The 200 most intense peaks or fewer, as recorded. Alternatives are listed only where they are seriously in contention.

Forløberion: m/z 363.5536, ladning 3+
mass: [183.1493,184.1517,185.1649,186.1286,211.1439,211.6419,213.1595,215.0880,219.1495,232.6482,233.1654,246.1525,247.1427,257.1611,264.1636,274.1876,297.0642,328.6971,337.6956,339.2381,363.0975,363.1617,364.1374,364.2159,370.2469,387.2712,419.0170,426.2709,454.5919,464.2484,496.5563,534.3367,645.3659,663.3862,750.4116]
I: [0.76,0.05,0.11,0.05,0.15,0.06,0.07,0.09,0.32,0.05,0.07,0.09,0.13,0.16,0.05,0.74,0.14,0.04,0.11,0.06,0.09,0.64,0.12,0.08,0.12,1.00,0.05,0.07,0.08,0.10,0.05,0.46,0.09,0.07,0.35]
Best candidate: (+26.02)-ALKSEFLVR
Posterior probability: 0.85
Calculated monoisotopic mass: 1087.6390 Da | Precursor error: -0.0 ppm | Backbone bonds with an ion: 6 of 8 | Residues whose order the peaks leave open: A1-L2, V8-R9
Annotation: 274.1876 (y2 +VR), 387.2712 (y3 +L), 534.3367 (y4 +F), 663.3862 (y5 +E), 750.4116 (y6 +S), 211.1439 (b2 +(+26.02)-AL), 339.2381 (b3 +K), 426.2709 (b4 +S), 257.1611 (y2-NH3), 370.2469 (y3-NH3), 645.3659 (y5-H2O), 183.1493 (a2), 185.1649 (int LV-CO), 213.1595 (int LV), 184.1517 (a2 iso1)

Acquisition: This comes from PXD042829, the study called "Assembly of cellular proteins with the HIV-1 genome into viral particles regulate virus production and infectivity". Sample: Homo sapiens. Peptides were produced with trypsin as the protease. The instrument in this experiment was Q Exactive. Where isotope peaks gave a fragment's charge, it was converted to its singly charged m/z.